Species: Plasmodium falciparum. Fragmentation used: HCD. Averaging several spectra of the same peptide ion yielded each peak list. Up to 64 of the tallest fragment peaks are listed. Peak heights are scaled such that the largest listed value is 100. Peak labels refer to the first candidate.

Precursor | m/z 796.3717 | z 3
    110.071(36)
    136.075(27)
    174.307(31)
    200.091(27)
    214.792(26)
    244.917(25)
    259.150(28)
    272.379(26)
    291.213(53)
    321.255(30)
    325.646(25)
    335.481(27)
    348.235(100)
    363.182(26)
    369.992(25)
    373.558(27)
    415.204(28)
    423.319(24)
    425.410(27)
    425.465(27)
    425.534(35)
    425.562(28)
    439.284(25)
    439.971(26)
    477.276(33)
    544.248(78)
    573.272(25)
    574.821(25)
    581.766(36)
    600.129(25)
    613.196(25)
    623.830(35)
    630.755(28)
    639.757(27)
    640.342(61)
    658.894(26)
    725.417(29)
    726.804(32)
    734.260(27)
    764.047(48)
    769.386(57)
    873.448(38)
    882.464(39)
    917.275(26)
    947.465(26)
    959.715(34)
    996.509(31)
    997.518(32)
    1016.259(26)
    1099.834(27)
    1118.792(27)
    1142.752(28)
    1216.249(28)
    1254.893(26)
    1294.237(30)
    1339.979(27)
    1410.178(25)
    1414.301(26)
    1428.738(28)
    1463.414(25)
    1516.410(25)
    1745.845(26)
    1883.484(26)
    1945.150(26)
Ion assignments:
- 291.213: y1 +K[iTRAQ4plex]
- 348.235: y2 +G
- 477.276: y3 +E
- 640.342: y4 +Y
- 769.386: y5 +E
- 882.464: y6 +I
- 996.509: y7 +N
- 623.830: y9++ +HI
- 873.448: y14++
- 259.150: b1 +[iTRAQ4plex]-N
- 639.757: b10++
- 1428.738: y11-H2O
- 415.204: b3-H3PO4
- 544.248: b4-H3PO4
- 630.755: b10-H2O++
- 110.071: imm H
- 136.075: imm Y
- 997.518: y7 13C
Best match: [iTRAQ4plex]-NSS[Phospho]EPSDVTHINIEYEGK[iTRAQ4plex]
Estimated probability: 0.60
Other contenders: [iTRAQ4plex]-NS[Phospho]SEPSDVTHINIEYEGK[iTRAQ4plex] 0.35
Localization is not certain.